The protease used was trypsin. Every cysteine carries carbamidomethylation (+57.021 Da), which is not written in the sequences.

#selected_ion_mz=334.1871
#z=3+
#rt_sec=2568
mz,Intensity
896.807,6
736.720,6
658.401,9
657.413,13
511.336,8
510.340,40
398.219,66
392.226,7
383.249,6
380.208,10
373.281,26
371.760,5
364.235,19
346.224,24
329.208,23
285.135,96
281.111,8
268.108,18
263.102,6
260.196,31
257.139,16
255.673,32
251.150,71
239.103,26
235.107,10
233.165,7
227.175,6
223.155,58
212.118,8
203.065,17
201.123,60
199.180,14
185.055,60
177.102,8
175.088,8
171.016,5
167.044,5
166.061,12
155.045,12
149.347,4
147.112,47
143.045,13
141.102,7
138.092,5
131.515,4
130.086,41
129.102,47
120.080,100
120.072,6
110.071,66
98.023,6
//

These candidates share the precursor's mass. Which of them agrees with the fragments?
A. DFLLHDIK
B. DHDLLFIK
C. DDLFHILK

C fits best. Totals of matched b and y ions: 3 for A, 2 for B and 7 for C.

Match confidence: firm, 99%
Peak identities: 110.071 = imm(H) | 120.080 = imm(F) | 129.102 = y(1)-H2O | 130.086 = y(1)-NH3 | 147.112 = y(1) | 203.065 = a(2) | 255.673 = y(4)(2+) | 260.196 = y(2) | 329.208 = y(5)(2+) | 364.235 = int(HIL) | 373.281 = y(3) | 398.219 = int(LFH) | 510.340 = y(4) | 657.413 = y(5)